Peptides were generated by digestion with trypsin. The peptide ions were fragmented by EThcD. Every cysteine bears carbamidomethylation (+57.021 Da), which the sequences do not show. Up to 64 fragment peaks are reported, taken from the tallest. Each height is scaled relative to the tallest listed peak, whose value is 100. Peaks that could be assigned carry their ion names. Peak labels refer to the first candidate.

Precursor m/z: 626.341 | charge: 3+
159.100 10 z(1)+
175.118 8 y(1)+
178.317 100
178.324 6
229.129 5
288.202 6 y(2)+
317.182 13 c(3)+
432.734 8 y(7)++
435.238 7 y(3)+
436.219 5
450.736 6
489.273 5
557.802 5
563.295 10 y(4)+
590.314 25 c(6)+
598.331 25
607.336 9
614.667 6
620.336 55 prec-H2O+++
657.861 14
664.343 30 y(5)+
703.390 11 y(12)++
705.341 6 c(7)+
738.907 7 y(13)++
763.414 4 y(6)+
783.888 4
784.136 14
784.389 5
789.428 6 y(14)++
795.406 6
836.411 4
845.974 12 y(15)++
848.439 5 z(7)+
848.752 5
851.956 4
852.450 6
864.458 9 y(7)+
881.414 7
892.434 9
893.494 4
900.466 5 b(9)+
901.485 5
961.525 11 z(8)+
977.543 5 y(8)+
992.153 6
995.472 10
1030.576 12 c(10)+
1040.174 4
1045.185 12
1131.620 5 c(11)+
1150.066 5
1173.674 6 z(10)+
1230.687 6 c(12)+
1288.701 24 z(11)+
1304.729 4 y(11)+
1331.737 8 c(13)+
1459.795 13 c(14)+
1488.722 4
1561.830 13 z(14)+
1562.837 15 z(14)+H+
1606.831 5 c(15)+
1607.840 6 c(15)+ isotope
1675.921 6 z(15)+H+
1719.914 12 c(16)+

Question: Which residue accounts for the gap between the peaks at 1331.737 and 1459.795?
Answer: gap=128.058; residue=glutamine (Q); residue mass=128.059

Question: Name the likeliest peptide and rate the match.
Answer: EGITATDLVLTVTQM(ox)LR
Conf.: 99%
Alternative assignments: none